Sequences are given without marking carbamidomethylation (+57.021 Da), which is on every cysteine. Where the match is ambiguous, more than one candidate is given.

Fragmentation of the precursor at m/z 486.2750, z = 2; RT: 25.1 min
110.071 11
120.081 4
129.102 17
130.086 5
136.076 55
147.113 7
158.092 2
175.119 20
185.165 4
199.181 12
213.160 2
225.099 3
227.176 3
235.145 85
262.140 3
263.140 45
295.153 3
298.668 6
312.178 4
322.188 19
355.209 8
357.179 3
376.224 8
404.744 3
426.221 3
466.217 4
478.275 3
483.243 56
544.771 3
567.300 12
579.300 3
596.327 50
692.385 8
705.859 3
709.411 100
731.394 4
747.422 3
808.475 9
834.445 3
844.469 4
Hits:
#1 YVLIGNHR, probability 98%
Error: +0.6 ppm
Matched intensity: 84%
Backbone bonds with an ion: 7 of 7
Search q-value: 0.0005
Precursor neutral mass: 970.535 Da
Order not shown by the fragments: none
Marked peaks:
immonium H 110.071
immonium Y 136.076
y1-NH3 158.092
y1 175.119
internal-VL-CO 185.165
internal-LI-CO 199.181
internal-VL 213.160
internal-LI 227.176
a2 235.145
b2 263.140
y2-NH3 295.153
y5^2 298.668
y2 312.178
y6^2 355.209
b3 376.224
y7^2 404.744
y3 426.221
y4-NH3 466.217
y4 483.243
y5-NH3 579.300
y5 596.327
y6-NH3 692.385
y6 709.411
y7 808.475

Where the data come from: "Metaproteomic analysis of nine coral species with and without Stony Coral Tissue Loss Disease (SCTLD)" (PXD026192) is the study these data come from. The sample: organism: Meandrina meandrites; material: coral nubbin (tissue with skeleton). Digestion protease: trypsin. MS used: Orbitrap Fusion Lumos.